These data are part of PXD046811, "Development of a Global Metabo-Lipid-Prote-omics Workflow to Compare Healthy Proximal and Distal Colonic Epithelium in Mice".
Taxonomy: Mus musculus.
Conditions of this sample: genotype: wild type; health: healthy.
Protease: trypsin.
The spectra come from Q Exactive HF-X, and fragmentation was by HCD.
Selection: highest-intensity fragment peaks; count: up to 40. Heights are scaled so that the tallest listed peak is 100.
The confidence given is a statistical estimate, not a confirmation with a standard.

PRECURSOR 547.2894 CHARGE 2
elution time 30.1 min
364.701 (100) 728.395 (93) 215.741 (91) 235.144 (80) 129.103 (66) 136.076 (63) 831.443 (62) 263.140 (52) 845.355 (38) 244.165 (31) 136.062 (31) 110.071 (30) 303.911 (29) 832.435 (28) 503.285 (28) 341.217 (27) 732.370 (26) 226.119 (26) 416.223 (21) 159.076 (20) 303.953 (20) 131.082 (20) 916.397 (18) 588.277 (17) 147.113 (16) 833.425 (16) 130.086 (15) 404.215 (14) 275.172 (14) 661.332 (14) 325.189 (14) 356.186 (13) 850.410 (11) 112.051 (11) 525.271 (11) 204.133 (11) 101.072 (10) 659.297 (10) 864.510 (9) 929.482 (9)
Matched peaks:
m/z 129.103: y1-H2O
m/z 130.086: y1-NH3
m/z 136.076: immonium Y
m/z 147.113: y1
m/z 235.144: a2
m/z 244.165: y2
m/z 263.140: b2
m/z 356.186: y3-NH3
m/z 416.223: y7 2+
m/z 661.332: y5
m/z 732.370: y6
m/z 831.443: y7
m/z 850.410: b7
Proposed peptide: YVVAC[Carbamidomethyl]KEPK
Confidence: near certain
Next best: none in contention
Modified residues: carbamidomethylation on C5; Elemental formula: C49H80N12O14S; Monoisotopic mass: 1092.5638 Da; Explained intensity: 39%; Bond coverage: 5 of 8; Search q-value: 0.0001; Protein match: SAGA-associated factor 29 (Sgf29, Q9DA08); Position in protein: 283-291; Taxon: Mus musculus